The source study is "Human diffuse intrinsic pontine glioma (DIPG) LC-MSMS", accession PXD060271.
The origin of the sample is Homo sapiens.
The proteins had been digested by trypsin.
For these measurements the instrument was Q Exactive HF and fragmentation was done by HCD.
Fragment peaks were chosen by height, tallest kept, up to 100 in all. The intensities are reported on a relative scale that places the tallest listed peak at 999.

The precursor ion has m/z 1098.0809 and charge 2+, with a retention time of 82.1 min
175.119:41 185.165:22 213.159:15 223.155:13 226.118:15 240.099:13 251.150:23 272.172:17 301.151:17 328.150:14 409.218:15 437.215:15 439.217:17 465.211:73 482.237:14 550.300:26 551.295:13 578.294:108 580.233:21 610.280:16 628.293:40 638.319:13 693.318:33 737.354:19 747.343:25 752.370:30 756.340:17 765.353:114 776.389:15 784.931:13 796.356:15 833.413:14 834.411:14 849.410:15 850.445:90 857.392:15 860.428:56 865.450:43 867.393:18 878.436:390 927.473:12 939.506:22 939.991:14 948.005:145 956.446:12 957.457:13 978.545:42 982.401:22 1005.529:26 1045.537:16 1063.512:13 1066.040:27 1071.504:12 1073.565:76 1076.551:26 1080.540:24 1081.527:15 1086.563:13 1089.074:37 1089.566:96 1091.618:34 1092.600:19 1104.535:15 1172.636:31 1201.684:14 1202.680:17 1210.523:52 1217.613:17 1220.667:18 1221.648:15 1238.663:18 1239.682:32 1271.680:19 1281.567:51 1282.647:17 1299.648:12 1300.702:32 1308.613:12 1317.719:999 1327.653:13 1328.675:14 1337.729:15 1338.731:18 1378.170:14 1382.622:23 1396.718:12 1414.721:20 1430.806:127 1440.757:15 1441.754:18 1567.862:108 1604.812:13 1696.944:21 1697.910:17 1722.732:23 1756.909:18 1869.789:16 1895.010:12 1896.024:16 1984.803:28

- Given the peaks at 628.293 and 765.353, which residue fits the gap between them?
  A gap of 137.060 fits histidine (H), residue mass 137.059.

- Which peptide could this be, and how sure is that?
  GKDPTEHIPEIILNNFTTR 0.99

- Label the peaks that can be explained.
  y1 = 175.119 | internal HI-CO = 223.155 | internal HI = 251.150 | b3 = 301.151 | internal PTE = 328.150 | internal PTEH = 465.211 | internal PTEHI = 578.294 | b6-H2O = 610.280 | b6 = 628.293 | y5 = 638.319 | a7 = 737.354 | b7-H2O = 747.343 | y6 = 752.370 | b7 = 765.353 | a8 = 850.445 | b8-H2O = 860.428 | y7 = 865.450 | b8 = 878.436 | y16 2+ = 948.005 | y8 = 978.545 | y17 2+ = 1005.529 | precursor-H2O 2+ = 1089.074 | precursor-NH3 2+ = 1089.566 | y9 = 1091.618 | b10 = 1104.535 | b11 = 1217.613 | y10 = 1220.667 | y11-NH3 = 1300.702 | y11 = 1317.719 | y12 = 1430.806 | y13 = 1567.862 | y16 = 1895.010 | y16 iso1 = 1896.024